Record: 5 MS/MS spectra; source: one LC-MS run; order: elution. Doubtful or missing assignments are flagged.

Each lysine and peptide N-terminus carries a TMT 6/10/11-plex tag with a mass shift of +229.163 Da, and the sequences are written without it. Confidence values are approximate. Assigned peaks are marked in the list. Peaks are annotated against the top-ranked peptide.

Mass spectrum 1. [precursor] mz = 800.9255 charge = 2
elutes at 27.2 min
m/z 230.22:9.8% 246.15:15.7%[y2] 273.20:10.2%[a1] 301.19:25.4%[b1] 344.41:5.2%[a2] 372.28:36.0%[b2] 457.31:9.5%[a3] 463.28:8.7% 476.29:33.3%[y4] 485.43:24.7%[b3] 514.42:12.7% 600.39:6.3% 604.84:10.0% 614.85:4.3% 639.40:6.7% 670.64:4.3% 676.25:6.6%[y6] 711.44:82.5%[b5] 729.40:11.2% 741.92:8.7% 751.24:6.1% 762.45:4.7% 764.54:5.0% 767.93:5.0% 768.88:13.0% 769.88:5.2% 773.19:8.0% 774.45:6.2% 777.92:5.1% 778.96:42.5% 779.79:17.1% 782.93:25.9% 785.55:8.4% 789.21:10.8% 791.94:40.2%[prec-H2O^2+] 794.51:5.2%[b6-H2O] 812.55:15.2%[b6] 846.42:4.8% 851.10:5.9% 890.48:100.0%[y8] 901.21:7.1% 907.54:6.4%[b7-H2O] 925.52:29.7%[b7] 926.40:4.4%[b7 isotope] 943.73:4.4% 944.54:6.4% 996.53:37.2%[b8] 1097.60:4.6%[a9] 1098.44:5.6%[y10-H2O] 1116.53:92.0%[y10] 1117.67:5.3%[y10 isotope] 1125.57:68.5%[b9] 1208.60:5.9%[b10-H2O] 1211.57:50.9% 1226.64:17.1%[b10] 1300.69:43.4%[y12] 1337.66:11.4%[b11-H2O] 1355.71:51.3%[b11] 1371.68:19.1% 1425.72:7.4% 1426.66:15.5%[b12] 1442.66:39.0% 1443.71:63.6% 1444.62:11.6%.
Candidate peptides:
* AALED(-18.01)TLAETEAR, probability 0.75
* AALE(-18.01)DTLAETEAR, probability 0.10
The doubt is over which residue is modified.

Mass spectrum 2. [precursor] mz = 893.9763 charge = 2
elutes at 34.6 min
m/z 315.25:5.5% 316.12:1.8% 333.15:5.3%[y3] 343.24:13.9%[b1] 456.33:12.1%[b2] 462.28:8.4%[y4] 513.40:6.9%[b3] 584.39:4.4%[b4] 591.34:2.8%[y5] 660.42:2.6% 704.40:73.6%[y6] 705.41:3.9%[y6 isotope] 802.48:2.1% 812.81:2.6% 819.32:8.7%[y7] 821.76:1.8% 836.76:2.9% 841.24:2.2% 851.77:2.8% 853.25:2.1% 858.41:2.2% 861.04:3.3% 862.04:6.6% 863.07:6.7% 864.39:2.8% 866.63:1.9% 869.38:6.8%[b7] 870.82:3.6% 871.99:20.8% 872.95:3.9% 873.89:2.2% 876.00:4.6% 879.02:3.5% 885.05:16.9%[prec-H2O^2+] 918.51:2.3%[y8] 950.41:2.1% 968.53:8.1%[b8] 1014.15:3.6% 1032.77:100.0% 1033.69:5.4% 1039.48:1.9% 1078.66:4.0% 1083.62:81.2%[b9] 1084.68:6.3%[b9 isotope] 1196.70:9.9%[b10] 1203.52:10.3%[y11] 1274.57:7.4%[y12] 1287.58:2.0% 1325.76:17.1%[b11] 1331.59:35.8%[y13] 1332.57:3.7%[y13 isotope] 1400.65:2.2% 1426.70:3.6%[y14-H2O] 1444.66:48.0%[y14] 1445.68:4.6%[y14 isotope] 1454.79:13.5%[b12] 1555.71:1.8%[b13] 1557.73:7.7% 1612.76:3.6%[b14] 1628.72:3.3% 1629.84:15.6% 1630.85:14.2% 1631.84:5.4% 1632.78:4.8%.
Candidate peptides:
* ILGAD(-18.01)TSVDLEETGR, probability 0.35
* ILGADT(-18.01)SVDLEETGR, probability 0.25
* ILGADTS(-18.01)VDLEETGR, probability 0.25
The doubt is over which residue is modified.

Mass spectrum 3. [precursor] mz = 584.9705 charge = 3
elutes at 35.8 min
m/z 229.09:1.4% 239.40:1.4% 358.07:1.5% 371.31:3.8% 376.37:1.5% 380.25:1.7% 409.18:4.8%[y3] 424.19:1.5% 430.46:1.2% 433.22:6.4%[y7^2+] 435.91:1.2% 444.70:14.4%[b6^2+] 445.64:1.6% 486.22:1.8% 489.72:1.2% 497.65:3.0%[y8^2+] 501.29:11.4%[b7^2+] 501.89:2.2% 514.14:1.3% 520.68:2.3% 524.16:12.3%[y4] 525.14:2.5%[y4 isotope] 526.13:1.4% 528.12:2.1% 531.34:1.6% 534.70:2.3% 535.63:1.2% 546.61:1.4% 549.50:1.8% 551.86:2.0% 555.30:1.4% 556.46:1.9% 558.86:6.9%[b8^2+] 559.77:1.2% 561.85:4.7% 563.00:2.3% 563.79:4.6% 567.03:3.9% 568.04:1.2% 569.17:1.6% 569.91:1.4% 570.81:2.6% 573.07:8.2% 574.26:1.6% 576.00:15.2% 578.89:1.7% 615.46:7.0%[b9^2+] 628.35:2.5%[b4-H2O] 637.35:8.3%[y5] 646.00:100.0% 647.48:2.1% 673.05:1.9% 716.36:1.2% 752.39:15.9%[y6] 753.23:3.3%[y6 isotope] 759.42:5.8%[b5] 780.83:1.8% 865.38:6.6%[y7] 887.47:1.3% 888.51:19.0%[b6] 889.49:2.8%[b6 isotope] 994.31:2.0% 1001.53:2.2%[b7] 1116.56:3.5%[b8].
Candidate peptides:
* TVQ(+0.98)SLEIDLDSM(+15.99)R, probability 0.95
Mass error: +4.7 ppm; Matched intensity: 41%; Order not fixed by the main ion series: T1-L5, S11-R13

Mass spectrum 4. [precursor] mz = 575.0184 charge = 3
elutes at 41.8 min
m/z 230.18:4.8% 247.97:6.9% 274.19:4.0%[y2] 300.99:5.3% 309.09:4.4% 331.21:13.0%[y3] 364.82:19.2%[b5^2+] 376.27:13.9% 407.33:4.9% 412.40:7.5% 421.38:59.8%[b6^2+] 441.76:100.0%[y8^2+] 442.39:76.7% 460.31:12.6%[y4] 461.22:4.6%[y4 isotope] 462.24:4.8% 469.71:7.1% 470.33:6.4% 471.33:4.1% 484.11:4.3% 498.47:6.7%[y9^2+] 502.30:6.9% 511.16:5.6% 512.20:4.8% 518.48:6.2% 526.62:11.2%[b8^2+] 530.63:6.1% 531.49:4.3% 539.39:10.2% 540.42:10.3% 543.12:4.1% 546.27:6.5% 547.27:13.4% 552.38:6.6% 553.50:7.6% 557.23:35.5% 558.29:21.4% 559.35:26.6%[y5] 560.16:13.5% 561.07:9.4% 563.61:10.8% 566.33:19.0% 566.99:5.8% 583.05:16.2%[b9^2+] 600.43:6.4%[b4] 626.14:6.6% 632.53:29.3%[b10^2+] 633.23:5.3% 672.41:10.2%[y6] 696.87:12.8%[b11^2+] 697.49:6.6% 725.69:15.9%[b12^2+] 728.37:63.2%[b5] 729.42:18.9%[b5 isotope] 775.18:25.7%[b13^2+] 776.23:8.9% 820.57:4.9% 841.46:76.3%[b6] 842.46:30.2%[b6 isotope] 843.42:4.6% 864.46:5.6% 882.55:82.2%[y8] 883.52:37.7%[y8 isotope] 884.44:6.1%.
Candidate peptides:
* AVAEQIPLLVQ(+0.98)GVR, probability 0.99
Mass error: +5.3 ppm; Matched intensity: 63%; Order not fixed by the main ion series: A1-E4, P7-L8

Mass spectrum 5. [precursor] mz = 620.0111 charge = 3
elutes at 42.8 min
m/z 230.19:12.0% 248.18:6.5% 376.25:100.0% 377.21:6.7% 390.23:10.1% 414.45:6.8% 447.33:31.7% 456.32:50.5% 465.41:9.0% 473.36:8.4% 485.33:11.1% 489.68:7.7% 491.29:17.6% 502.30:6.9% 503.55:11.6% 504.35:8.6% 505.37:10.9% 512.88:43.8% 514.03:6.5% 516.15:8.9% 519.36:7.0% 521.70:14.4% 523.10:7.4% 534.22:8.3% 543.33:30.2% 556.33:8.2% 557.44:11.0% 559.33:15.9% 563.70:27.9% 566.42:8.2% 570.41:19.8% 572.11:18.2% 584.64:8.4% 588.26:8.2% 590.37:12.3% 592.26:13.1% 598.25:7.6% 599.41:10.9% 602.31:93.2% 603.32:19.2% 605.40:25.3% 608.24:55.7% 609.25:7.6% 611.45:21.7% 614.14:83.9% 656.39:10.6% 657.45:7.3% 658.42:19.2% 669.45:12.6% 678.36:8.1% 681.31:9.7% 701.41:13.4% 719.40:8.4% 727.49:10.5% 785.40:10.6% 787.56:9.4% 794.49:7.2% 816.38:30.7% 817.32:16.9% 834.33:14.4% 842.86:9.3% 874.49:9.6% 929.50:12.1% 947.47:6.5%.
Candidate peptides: unknown

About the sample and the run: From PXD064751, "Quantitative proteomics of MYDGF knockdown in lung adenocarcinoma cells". Species: Homo sapiens. The study examines which biological processes MYDGF regulates in lung cells, following its identification as a candidate regulator in EGFR wild-type lung adenocarcinoma. Cells from a normal lung fibroblast line, an EGFR wild-type and an EGFR-mutant adenocarcinoma line were treated with control or MYDGF siRNA and compared by TMT 6-plex proteomics. All six runs are strong cation exchange fractions of one pooled TMT mix. Peptides were generated by digestion with trypsin. Instrument = Orbitrap Fusion Lumos; fragmentation = CID. Low-resolution MS/MS; allow 0.5 m/z on fragment masses.